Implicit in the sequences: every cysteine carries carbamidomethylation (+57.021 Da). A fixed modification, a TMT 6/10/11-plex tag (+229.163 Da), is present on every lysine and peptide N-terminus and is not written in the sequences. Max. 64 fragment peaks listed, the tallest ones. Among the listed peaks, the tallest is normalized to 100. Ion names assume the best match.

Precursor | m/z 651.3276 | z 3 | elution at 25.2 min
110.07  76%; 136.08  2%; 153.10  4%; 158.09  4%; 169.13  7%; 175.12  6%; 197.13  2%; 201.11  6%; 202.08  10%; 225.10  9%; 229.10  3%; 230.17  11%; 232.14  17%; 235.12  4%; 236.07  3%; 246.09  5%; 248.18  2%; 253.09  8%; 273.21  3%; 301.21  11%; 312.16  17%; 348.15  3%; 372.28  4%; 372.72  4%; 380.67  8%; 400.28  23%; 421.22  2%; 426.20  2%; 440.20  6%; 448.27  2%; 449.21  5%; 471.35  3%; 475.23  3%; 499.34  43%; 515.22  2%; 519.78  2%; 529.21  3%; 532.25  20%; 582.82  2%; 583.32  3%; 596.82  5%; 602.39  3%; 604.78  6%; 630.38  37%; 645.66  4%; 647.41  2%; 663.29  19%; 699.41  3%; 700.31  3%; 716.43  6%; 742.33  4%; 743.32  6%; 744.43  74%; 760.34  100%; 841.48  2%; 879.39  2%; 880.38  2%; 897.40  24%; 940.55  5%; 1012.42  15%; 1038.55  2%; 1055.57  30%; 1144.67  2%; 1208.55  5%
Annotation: 760.34 y8, 110.07 immonium H, 744.43 b5, 499.34 b3, 630.38 b4, 1055.57 b8, 897.40 y9, 400.28 b2, 532.25 y6, 663.29 y7, 312.16 internal-PVD, 232.14 y2, 1012.42 y10, 301.21 b1, 230.17 whole tag, 225.10 internal-DH-28, 380.67 y8(2+), 253.09 internal-DH, 169.13 internal-PV-28, 201.11 internal-PM-28, 743.32 y8-17, 440.20 y9-18(2+), 716.43 a5, 604.78 y12(2+), 175.12 y1, 596.82 b9(2+), 449.21 y9(2+), 246.09 internal-MN, 1208.55 y12, 940.55 b7, 235.12 internal-HP, 158.09 y1-17, 645.66 precursor-17(3+), 742.33 y8-18, 372.28 a2, 273.21 a1, 471.35 a3, 602.39 a4, 529.21 internal-PMGGGE, 229.10 internal-PM, 475.23 y5, 879.39 y9-18, 1038.55 b8-17, 841.48 b6, 197.13 internal-PV, 515.22 y6-17, 880.38 y9-17, 426.20 internal-NPVD
Proposed peptide: AVVMNPVDHPMGGGEGR (99%)
PTMs: only the fixed ones; Elemental formula: C79[13C]4H135N24[15N]O25S2; Matched intensity: 93%; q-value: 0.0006; Measured neutral mass: 1950.961 Da

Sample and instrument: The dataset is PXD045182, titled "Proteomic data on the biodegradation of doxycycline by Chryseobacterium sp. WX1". Sampled organism(s): Chryseobacterium sp. P567. The proteins had been digested by trypsin. Instrument: Orbitrap Exploris 480; fragmentation: HCD.